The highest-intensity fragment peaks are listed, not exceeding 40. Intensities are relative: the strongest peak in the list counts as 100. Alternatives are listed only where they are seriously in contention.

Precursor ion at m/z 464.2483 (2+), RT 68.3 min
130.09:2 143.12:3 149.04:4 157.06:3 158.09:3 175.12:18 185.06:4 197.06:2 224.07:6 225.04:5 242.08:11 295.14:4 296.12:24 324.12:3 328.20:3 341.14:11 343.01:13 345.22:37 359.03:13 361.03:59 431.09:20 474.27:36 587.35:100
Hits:
1. QPDLIEGR - outside chance
2. QPDLEIGR - outside chance
The order of two neighbouring residues is in doubt.
Fragment matches (best match): 158.09 is y_1-NH3, 175.12 is y_1, 324.12 is b_3-NH3, 341.14 is b_3, 474.27 is y_4, 587.35 is y_5

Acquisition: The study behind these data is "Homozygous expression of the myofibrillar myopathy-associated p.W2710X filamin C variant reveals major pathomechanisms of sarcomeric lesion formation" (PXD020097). In terms of species, the sample is from Mus musculus. Sample conditions: material: soleus muscle fiber sarcoplasm, laser-microdissected; extract: tryptic digest. The protein sample was treated with trypsin for digestion. Instrument for these spectra: Q Exactive.